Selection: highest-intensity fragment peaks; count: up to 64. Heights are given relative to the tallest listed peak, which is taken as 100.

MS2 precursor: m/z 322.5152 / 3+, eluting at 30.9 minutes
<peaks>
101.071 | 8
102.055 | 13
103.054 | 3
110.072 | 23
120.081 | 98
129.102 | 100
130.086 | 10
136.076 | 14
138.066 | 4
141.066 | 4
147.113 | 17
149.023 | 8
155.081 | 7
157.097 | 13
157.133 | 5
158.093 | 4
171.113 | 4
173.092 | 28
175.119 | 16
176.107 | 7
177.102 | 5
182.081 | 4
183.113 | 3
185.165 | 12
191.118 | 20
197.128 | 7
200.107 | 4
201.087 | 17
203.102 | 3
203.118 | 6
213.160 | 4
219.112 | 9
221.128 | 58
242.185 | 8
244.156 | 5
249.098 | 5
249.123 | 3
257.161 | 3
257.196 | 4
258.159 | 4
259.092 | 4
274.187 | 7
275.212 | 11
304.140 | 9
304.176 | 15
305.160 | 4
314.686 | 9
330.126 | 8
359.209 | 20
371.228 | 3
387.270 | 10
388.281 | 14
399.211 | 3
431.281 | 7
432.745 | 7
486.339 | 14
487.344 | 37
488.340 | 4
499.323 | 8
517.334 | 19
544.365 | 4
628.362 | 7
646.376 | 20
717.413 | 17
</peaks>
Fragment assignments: E immonium 102.055; F immonium 120.081; y(1)-H2O 129.102; y(1)-NH3 130.086; y(1) 147.113; a(2) 221.128; b(2) 249.123; y(2)-H2O 257.196; y(5)-H2O 2+ 314.686; int. AEE 330.126; y(6) 2+ 359.209; int. ELK 371.228; y(7) 2+ 432.745; y(4)-H2O 499.323; y(4) 517.334; y(5)-H2O 628.362; y(5) 646.376; y(6) 717.413
Top candidate: TFAEELKK (confidence 0.99)
Mass error: +0.9 ppm | Bond coverage: 5 of 7 | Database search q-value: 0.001

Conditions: The specimen is from Marchantia polymorpha. Proteins were subjected to digestion with trypsin. These are HCD spectra acquired on Q Exactive Plus.